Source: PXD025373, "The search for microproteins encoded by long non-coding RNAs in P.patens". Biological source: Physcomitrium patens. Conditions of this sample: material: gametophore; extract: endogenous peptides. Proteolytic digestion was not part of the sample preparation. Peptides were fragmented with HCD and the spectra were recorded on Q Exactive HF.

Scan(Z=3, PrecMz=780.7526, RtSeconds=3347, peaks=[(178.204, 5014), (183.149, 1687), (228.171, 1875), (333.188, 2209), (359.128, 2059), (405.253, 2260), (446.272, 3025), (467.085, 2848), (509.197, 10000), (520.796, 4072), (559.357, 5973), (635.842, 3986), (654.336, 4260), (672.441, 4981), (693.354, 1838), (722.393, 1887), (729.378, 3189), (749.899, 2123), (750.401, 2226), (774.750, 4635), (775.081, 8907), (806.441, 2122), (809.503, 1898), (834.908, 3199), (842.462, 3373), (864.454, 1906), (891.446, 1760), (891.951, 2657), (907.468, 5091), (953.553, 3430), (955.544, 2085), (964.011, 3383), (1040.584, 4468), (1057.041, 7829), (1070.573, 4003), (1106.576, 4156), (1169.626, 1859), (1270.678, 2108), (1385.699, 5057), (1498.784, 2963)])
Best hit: KVGELSDIIDTESGSHIILRTG
Match confidence: 99%
Elemental formula: C100H170N28O36
Precursor error: +1.2 ppm
Matched intensity: 79%
Backbone bonds with an ion: 16 of 21
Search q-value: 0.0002
From protein: Peptidyl-prolyl cis-trans isomerase (LOC112273307, A9TJ01)
Species: Physcomitrium patens
Neutral mass: 2339.236 Da
Peaks accounted for:
precursor-NH3³⁺	775.08
y(20)²⁺	1057.04
y(5)	559.36
y(17)²⁺	907.47
y(13)	1385.70
y(6)	672.44
precursor-H2O³⁺	774.75
y(10)	1040.58
y(21)²⁺	1106.58
y(10)²⁺	520.80
b(10)	1070.57
y(12)²⁺	635.84
y(9)	953.55
y(18)²⁺	964.01
b(8)	842.46
b(16)²⁺	834.91
b(7)	729.38
y(4)	446.27
y(14)	1498.78
b(17)²⁺ iso1	891.95
y(7)²⁺	405.25
y(14)²⁺ iso1	750.40
y(3)	333.19
y(14)²⁺	749.90
y(15)²⁺	806.44
y(12)	1270.68
b(9)	955.54
y(7)	809.50
b(2)	228.17
y(11)	1169.63
y(13)²⁺	693.35
b(17)²⁺	891.45